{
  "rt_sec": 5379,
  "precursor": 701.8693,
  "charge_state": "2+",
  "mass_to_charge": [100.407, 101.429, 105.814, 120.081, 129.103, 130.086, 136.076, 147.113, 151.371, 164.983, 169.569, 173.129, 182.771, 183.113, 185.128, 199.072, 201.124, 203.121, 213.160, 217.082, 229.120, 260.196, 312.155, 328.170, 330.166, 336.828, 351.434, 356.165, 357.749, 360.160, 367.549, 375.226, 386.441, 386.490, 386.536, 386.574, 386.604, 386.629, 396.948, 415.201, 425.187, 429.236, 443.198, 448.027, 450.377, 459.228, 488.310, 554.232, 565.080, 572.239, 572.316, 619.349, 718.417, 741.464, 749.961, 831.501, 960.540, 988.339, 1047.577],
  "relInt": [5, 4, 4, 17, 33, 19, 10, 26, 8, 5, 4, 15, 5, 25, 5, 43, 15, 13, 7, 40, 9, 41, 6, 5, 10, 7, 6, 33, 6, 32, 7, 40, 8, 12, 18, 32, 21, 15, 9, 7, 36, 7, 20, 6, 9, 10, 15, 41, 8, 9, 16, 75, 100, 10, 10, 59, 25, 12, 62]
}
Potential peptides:
  (pyro)-QMLSEIVMLDLK - 0.99
Intensity explained: 76% | Cleavages seen: 9 of 11 | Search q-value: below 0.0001 | Observed mass: 1401.724 Da | Order not fixed by the main ion series: Q1-L3
Fragment assignments: y1 (147.11) | y2 (260.20) | y3 (375.23) | y4 (488.31) | y5 (619.35) | y6 (718.42) | y7 (831.50) | y8 (960.54) | y9 (1047.58) | b3 (356.17) | b4 (443.20) | b5 (572.24) | y1-H2O (129.10) | y1-NH3 (130.09) | y10-NH3++ (572.32) | b4-H2O (425.19) | b5-H2O (554.23) | a3 (328.17) | a4 (415.20) | int(LS-CO) (173.13) | int(LS-H2O) (183.11) | int(SE-H2O) (199.07) | int(LS) (201.12) | int(IV) (213.16) | int(SE) (217.08) | int(LD) (229.12) | int(LSE-H2O) (312.16) | int(LSE) (330.17) | int(MLD) (360.16) | int(SEIV) (429.24) | int(VMLD) (459.23)

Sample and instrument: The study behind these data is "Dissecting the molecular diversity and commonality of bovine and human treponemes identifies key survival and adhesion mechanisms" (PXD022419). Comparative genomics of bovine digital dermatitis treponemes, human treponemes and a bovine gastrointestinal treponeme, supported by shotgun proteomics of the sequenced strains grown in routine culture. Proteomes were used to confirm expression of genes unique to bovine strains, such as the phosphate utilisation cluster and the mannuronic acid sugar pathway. The sample: organism: Treponema phagedenis; material: cell pellet. The digesting enzyme was trypsin. Acquisition was done on Q Exactive.